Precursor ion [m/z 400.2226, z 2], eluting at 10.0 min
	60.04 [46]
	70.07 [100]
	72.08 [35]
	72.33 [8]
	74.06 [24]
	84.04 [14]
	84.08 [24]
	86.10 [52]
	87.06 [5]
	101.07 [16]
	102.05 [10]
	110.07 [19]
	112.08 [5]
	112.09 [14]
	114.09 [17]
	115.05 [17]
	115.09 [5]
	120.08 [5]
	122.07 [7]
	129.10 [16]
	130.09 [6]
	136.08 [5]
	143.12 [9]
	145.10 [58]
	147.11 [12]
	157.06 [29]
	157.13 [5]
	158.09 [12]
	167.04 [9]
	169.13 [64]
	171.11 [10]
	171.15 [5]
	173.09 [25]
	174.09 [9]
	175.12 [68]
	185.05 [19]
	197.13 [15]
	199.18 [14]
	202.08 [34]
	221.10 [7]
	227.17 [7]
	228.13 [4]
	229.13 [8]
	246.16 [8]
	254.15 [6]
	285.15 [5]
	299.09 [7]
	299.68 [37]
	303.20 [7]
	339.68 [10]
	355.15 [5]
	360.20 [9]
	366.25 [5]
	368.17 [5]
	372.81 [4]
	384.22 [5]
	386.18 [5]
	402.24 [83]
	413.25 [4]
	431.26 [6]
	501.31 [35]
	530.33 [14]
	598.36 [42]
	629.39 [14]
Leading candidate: SNPVGVAR
Match probability: 99%
Other candidates: nothing close
Error: -5.2 ppm | Explained intensity: 56% | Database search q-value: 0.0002 | Protein match: Uncharacterized protein (NITMOv2_0519, A0A0K2G7Q4) | Position in protein: 297-304 | Observed mass: 798.431 Da | Order not fixed by the main ion series: S1-N2, G5-V6
Assignments: y1 at 175.12; y2 at 246.16; y4 at 402.24; y5 at 501.31; y6 at 598.36; y6^2 at 299.68; b2 at 202.08; y1-17 at 158.09; y2-17 at 229.13; b2-17 at 185.05; a1 at 60.04; a2 at 174.09; int VA-28 at 143.12; int PV-28 at 169.13; int VA at 171.11; int PV at 197.13; int GVA at 228.13; int PVG at 254.15; imm P at 70.07; imm V at 72.08; imm N at 87.06; imm R-17 at 112.09

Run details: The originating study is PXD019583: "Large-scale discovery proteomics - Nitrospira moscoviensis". Sample: Nitrospira moscoviensis. Sample conditions: run type: fraction series; strain: M-1; genome: NZ_CP011801.1; material: cells; medium: NOB mineral salts medium with nitrite; setting: membrane bioreactor, steady state; extract: soluble protein fraction, high pH reversed-phase fractionated; fraction: high pH fraction 2. Proteins were digested with trypsin. The spectra were recorded on Q Exactive.